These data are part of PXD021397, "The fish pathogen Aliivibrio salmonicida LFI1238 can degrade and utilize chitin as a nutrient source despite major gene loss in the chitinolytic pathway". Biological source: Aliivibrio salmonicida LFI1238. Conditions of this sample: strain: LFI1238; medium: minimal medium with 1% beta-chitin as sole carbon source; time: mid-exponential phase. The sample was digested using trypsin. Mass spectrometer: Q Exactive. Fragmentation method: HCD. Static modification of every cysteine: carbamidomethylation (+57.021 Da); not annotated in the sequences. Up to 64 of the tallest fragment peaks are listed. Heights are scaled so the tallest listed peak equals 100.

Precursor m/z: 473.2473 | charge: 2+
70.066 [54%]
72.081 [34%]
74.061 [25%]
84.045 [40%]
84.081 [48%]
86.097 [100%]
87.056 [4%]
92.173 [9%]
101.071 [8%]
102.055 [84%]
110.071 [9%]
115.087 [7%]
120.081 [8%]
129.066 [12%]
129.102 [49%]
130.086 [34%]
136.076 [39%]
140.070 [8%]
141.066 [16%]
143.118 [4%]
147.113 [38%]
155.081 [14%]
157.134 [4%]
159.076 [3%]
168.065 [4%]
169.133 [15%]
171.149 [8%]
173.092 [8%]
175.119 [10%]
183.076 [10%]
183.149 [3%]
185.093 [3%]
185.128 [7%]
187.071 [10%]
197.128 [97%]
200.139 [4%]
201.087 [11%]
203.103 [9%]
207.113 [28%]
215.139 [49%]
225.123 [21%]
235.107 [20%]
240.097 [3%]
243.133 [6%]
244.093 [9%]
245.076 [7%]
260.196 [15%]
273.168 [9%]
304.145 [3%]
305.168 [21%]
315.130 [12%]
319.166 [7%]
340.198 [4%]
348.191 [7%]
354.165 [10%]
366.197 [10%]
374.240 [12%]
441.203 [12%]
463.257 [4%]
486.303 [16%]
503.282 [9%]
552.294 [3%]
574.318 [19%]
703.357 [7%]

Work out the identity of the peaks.
* 86.097 = imm. L/I
* 102.055 = a(1)
* 215.139 = a(2)
* 129.102 = y(1)-H2O
* 84.081 = imm. K-NH3
* 84.045 = imm. E-H2O
* 147.113 = y(1)
* 130.086 = y(1)-NH3
* 225.123 = b(2)-H2O
* 574.318 = y(5)
* 260.196 = y(2)
* 374.240 = y(3)
* 315.130 = AEN internal
* 354.165 = b(3)-H2O
* 503.282 = y(4)
* 703.357 = y(6)
* 243.133 = b(2)
* 87.056 = imm. N

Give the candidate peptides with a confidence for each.
ELEAENIK
ID confidence: 99%

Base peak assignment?
At m/z 86.097 the ion is imm. L/I, which denotes the immonium ion of leucine or isoleucine.

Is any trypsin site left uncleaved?
No missed cleavages.